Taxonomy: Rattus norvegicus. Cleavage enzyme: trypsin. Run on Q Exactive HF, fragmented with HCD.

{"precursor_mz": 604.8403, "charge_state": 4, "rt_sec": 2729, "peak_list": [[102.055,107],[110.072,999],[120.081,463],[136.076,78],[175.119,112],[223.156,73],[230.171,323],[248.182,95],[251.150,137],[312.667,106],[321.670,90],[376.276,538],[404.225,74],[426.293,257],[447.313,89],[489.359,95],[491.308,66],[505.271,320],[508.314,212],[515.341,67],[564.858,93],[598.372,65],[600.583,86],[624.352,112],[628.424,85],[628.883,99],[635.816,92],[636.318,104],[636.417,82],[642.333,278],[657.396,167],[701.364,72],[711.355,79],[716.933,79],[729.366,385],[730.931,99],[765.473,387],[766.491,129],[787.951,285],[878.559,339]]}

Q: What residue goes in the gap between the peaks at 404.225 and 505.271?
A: Measured gap 101.046 versus residue mass 101.048: a match to threonine (T).

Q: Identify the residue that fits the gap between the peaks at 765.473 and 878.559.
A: Gap of 113.086 observed, consistent with residue mass 113.084 for leucine or isoleucine (L/I).

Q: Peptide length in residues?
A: Its length is 19 residues.

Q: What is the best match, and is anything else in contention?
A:
#1 (+229.16)-PVPLELHIQGFNISHTQTR | near certain

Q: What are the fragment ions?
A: imm H at 110.072 | imm F at 120.081 | b5 at 765.473 | y6 at 729.366 | b6 at 878.559 | cleaved tag at 230.171 | y4 at 505.271 | b12(2+) at 787.951 | y5 at 642.333 | b2 at 426.293 | b7(2+) at 508.314 | b10(2+) at 657.396 | internal-LH at 251.150 | y1 at 175.119 | imm E at 102.055 | y5-H2O(2+) at 312.667 | y11-NH3(2+) at 636.318 | b9(2+) at 628.883 | b11(2+) at 730.931 | b8(2+) at 564.858 | y11-H2O(2+) at 635.816 | y5(2+) at 321.670 | precursor-NH3(4+) at 600.583 | y6-H2O at 711.355 | y3 at 404.225 | internal-LH-CO at 223.156 | y12(2+) at 701.364

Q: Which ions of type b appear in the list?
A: b2, b5, b6, b7, b8, b9, b10, b11 and b12.